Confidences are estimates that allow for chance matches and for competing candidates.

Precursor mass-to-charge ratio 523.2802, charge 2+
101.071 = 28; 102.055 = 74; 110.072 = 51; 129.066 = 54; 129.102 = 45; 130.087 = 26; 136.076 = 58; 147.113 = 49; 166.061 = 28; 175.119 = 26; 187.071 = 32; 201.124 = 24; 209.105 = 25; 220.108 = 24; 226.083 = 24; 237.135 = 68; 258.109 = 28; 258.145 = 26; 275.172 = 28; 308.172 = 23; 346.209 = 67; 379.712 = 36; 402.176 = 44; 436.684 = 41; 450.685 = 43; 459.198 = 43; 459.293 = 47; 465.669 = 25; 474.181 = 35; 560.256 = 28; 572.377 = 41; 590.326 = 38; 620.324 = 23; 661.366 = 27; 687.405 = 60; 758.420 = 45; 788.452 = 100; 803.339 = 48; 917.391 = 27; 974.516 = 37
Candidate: AGETDLLAQK
Est. probability: 0.99
Competing matches: none found
Elemental formula: C44H76N12O17; Monoisotopic mass: 1044.5451 Da; Precursor mass error: +0.7 ppm; Bond coverage: 9 of 9; Source protein: Periplasmic chaperone PpiD (VC_1918, Q9KQT0); Location: 514-523; Protein's organism: Vibrio cholerae; Measured neutral mass: 1044.546 Da; Residues the ladder does not order: none
Annotation: [(101.071, "a2"), (102.055, "immonium E"), (129.066, "b2"), (129.102, "y1-H2O"), (130.087, "y1-NH3"), (147.113, "y1"), (258.109, "b3"), (258.145, "y2-NH3"), (275.172, "y2"), (346.209, "y3"), (459.293, "y4"), (474.181, "b5"), (572.377, "y5"), (687.405, "y6"), (788.452, "y7"), (974.516, "y9")]

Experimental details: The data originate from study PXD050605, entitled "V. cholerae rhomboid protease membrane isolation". Sample source (organism): Vibrio cholerae O1 biovar El Tor str. N16961. Recorded for this sample: strain: N16961; material: membrane fraction; fraction: gel band 10. The peptides result from digestion with trypsin. The data come from Orbitrap Fusion Lumos.